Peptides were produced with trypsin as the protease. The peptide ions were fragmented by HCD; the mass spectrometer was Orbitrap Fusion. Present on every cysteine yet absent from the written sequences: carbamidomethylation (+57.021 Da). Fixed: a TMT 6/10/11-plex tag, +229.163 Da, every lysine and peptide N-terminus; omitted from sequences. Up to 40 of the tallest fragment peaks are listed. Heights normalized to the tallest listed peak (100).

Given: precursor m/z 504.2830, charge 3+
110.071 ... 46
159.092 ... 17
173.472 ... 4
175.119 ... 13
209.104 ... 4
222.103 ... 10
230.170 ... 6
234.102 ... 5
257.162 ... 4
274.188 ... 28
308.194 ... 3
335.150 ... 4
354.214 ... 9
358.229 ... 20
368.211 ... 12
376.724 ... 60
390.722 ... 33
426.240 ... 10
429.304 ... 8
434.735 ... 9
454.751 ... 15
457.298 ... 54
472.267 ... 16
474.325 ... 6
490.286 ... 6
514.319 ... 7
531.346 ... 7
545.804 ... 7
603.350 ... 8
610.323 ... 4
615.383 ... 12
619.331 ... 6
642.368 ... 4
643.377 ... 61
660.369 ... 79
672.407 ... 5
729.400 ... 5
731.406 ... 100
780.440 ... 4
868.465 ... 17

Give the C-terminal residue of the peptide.
R, arginine.

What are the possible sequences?
QVWHAGVTEVR (confidence 99%)

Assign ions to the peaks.
m/z 731.406: y7
m/z 660.369: y6
m/z 643.377: b3
m/z 457.298: b2
m/z 110.071: H immonium
m/z 390.722: b4^2
m/z 274.188: y2
m/z 358.229: b1
m/z 159.092: W immonium
m/z 868.465: y8
m/z 454.751: b6^2
m/z 175.119: y1
m/z 615.383: a3
m/z 426.240: b5^2
m/z 434.735: y8^2
m/z 603.350: y5
m/z 429.304: a2
m/z 545.804: b8-H2O^2
m/z 230.170: intact tag
m/z 619.331: b9^2
m/z 610.323: b9-H2O^2
m/z 257.162: y2-NH3
m/z 780.440: b4
m/z 209.104: internal HA

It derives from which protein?
Uncharacterized protein (CHLRE_03g204500v5, A0A2K3DZ68), residues 725 to 735.

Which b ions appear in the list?
b1, b2, b3, b4, b5, b6 and b9.

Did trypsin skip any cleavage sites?
None were missed.

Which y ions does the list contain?
y1, y2, y5, y6, y7 and y8.